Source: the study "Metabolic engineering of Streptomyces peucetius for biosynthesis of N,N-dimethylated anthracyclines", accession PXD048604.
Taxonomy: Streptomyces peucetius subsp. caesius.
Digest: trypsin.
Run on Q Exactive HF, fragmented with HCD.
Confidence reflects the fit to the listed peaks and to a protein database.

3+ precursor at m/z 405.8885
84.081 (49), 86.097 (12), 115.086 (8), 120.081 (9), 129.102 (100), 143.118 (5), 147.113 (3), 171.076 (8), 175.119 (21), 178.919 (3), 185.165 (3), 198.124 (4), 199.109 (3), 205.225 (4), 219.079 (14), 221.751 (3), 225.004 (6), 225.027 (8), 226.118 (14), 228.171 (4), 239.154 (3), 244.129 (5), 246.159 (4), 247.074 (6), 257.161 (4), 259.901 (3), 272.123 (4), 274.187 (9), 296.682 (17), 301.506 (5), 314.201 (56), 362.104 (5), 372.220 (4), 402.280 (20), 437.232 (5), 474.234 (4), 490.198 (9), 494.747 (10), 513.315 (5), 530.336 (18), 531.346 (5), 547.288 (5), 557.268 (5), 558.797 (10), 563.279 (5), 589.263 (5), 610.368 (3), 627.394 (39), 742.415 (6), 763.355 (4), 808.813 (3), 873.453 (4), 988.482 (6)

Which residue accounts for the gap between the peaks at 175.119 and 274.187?
Peak-to-peak difference 99.068; matches valine (V), residue mass 99.068.

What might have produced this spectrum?
VKDMDPQKVR
Probability correct: 99%

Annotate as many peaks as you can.
y1 = 175.119 | y2 = 274.187 | y3 = 402.280 | y4 = 530.336 | y5 = 627.394 | y5(2+) = 314.201 | y6 = 742.415 | y7 = 873.453 | y7(2+) = 437.232 | y8 = 988.482 | y8(2+) = 494.747 | y9(2+) = 558.797 | b2 = 228.171 | b4 = 474.234 | b5 = 589.263 | y2-NH3 = 257.161 | y4-NH3 = 513.315 | y5-NH3 = 610.368 | internal-KDMD = 490.198 | K-NH3 immonium = 84.081

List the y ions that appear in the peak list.
y1, y2, y3, y4, y5, y6, y7, y8 and y9.

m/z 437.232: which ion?
The peak at m/z 437.232 is y7(2+): the last 7 residues (MDPQKVR), charge 2+.